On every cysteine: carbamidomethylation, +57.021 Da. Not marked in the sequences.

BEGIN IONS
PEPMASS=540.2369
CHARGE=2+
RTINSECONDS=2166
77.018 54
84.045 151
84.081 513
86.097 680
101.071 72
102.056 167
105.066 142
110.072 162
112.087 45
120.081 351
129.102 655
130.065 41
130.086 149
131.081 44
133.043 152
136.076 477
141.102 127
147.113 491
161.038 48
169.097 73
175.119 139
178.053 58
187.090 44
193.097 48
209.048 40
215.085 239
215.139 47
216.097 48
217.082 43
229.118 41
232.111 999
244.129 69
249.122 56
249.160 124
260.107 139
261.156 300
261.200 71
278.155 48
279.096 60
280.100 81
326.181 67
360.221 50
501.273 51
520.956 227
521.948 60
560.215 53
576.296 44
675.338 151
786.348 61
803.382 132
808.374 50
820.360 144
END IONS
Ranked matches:
1. CVEDTDVNK (0.99)
Mass error: -0.8 ppm
Intensity explained: 48%
Bond coverage: 5 of 8
Taxon: Glycine max
Residues whose order the peaks leave open: C1-V2, E3-D4, T5-D6
Annotation: a2 232.111 | y1-H2O 129.102 | immonium K-NH3 84.081 | y1 147.113 | y2 261.156 | immonium E 102.056 | a1 133.043 | immonium E-H2O 84.045 | y1-NH3 130.086 | y7 820.360 | b2 260.107 | y2-NH3 244.129 | y3 360.221 | y5 576.296

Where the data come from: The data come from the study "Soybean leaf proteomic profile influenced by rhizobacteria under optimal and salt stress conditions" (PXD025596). Derived from Glycine max. Digestion: trypsin. These spectra were measured on Q Exactive HF.